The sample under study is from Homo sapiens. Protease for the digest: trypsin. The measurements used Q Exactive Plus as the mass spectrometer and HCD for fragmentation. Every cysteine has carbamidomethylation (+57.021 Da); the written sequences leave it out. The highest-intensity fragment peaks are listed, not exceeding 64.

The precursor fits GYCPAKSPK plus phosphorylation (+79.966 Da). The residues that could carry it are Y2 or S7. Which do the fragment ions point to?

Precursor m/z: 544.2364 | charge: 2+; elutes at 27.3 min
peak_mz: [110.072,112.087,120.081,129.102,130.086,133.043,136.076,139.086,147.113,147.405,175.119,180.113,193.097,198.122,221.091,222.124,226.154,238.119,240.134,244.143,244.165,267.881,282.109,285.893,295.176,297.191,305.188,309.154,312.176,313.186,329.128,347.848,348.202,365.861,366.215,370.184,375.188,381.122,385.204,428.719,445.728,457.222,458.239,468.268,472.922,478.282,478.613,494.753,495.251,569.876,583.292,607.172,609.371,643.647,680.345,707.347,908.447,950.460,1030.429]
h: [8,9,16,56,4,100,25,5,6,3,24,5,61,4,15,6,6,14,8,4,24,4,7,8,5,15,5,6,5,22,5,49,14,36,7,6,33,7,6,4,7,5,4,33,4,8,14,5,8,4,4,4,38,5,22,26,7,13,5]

The answer is S7, corresponding to GYCPAKS[Phospho]PK. The signal assigned to b2+ at 221.091, b3+ at 381.122 and y6+ at 707.347 is compatible with S7 and not with Y2.

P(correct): 99%
Fragment annotation: y1+ +K at 147.113 | y2+ +P at 244.165 | y6+ at 707.347 | b2+ +GY at 221.091 | b3+ +C at 381.122 | y1-H2O+ at 129.102 | y1-NH3+ at 130.086 | y2-H2O+ at 226.154 | y3-H3PO4+ at 313.186 | y6-H3PO4+ at 609.371 | y6-H3PO4++ at 305.188 | y7-H3PO4++ at 385.204 | a2+ at 193.097 | prec-H3PO4++ at 495.251 | internal-PAK at 297.191 | internal-CPA at 329.128 | internal-CPAK at 457.222 | immonium C(cam) at 133.043 | immonium Y at 136.076